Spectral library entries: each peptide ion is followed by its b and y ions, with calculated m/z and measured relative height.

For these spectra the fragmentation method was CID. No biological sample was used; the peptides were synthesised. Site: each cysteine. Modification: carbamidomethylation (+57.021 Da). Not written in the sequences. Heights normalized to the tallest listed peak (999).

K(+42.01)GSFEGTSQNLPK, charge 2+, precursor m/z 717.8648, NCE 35
BEGIN PEAKS
844.452  999 [y8]
1191.564  699 [b11]
973.495  619 [y9]
686.383  350 [y6]
244.166  330 [y2]
591.277  280 [b5]
836.378  220 [b8]
1207.595  220 [y11]
787.431  210 [y7]
599.351  180 [y5]
1120.563  160 [y10]
315.166  110 [b3]
471.293  110 [y4]
228.134  90 [b2]
462.235  90 [b4]
1078.480  90 [b10]
357.250  80 [y3]
604.301  60 [y11(2+)]
749.346  60 [b7]
1264.617  60 [y12]
964.437  50 [b9]
596.286  40 [b11(2+)]
648.299  40 [b6]
644.812  30 [b12(2+)]
343.695  20 [y6(2+)]
482.722  20 [b9(2+)]
539.744  20 [b10(2+)]
560.785  20 [y10(2+)]
1288.617  20 [b12]
375.177  10 [b7(2+)]
END PEAKS

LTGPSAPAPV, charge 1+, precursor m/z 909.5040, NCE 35
BEGIN PEAKS
695.372  999 [y8]
383.229  360 [y4]
527.282  270 [b6]
638.351  190 [y7]
454.266  70 [y5]
624.335  30 [b7]
792.425  30 [b9]
369.213  20 [b4]
796.420  20 [y9]
END PEAKS

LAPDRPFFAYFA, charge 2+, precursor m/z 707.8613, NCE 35
BEGIN PEAKS
663.338  999 [b11(2+)]
615.801  490 [y10(2+)]
1178.599  240 [b10]
589.803  170 [b10(2+)]
1015.536  130 [b9]
237.123  80 [y2]
651.319  70 [y11(2+)]
944.499  70 [b8]
1230.594  70 [y10]
650.362  50 [b6]
400.187  40 [y3]
553.309  40 [b5]
618.292  40 [y5]
797.430  40 [b7]
862.413  30 [y7]
471.224  20 [y4]
508.272  20 [b9(2+)]
1018.515  20 [y8]
567.274  10 [y9(2+)]
END PEAKS

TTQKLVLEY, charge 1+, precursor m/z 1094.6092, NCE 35
BEGIN PEAKS
913.535  999 [b8]
671.409  579 [b6]
784.493  579 [b7]
572.340  220 [b5]
764.455  100 [y6]
459.256  50 [b4]
636.360  30 [y5]
892.514  30 [y7]
424.208  20 [y3]
END PEAKS

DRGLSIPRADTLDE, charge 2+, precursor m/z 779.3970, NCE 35
BEGIN PEAKS
721.884  999 [y13(2+)]
705.870  899 [b13(2+)]
541.291  569 [b10(2+)]
648.357  170 [b12(2+)]
483.778  150 [b9(2+)]
642.357  90 [b6]
916.437  80 [y8]
1286.659  80 [y12]
448.259  40 [b8(2+)]
592.246  40 [y5]
1116.553  40 [y10]
529.273  30 [b5]
591.815  30 [b11(2+)]
615.322  30 [y11(2+)]
643.833  30 [y12(2+)]
739.410  30 [b7]
1029.521  30 [y9]
272.135  20 [b2]
477.219  20 [y4]
263.087  10 [y2]
442.241  10 [b4]
663.283  10 [y6]
895.511  10 [b8]
1229.637  10 [y11]
END PEAKS

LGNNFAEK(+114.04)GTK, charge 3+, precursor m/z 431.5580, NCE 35
BEGIN PEAKS
546.267  999 [b5]
590.291  779 [y10(2+)]
399.199  619 [b4]
676.362  230 [y5]
305.182  190 [y3]
561.781  190 [y9(2+)]
547.320  180 [y4]
747.400  90 [y6]
617.304  70 [b6]
274.164  60 [y4(2+)]
447.738  60 [y7(2+)]
338.685  50 [y5(2+)]
171.113  40 [b2]
494.746  40 [b8(2+)]
504.759  40 [y8(2+)]
147.113  30 [y1]
523.257  30 [b9(2+)]
573.781  30 [b10(2+)]
248.160  20 [y2]
285.156  20 [b3]
746.347  20 [b7]
END PEAKS

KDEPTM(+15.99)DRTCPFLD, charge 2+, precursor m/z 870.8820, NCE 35
BEGIN PEAKS
804.363  999 [b13(2+)]
908.429  407 [y7]
1368.592  370 [y11]
747.821  296 [b12(2+)]
833.335  259 [b7]
491.250  222 [y4]
806.835  148 [y13(2+)]
625.761  111 [b10(2+)]
684.800  111 [y11(2+)]
989.436  111 [b8]
1250.514  111 [b10]
1497.635  111 [y12]
1612.662  111 [y13]
373.172  74 [b3]
651.281  74 [y5]
674.287  74 [b11(2+)]
749.321  74 [y12(2+)]
1023.456  74 [y8]
718.308  37 [b6]
1090.483  37 [b9]
1170.492  37 [y9]
END PEAKS

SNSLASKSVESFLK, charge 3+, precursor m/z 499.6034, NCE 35
BEGIN PEAKS
648.364  999 [y12(2+)]
548.306  549 [y10(2+)]
604.848  220 [y11(2+)]
623.340  210 [y5]
202.082  120 [b2]
512.787  100 [y9(2+)]
437.735  60 [b9(2+)]
705.385  50 [y13(2+)]
289.114  30 [b3]
405.224  30 [y7(2+)]
809.440  30 [y7]
361.708  20 [y6(2+)]
402.198  20 [b4]
469.271  20 [y8(2+)]
473.235  20 [b5]
675.849  20 [b13(2+)]
688.362  20 [b7]
722.408  20 [y6]
344.685  10 [b7(2+)]
388.201  10 [b8(2+)]
775.394  10 [b8]
END PEAKS

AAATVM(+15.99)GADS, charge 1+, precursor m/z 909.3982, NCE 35
BEGIN PEAKS
804.356  999 [b9]
496.171  370 [y5]
689.329  300 [b8]
696.287  180 [y7]
767.324  160 [y8]
561.270  120 [b6]
595.239  110 [y6]
618.292  60 [b7]
414.235  30 [b5]
END PEAKS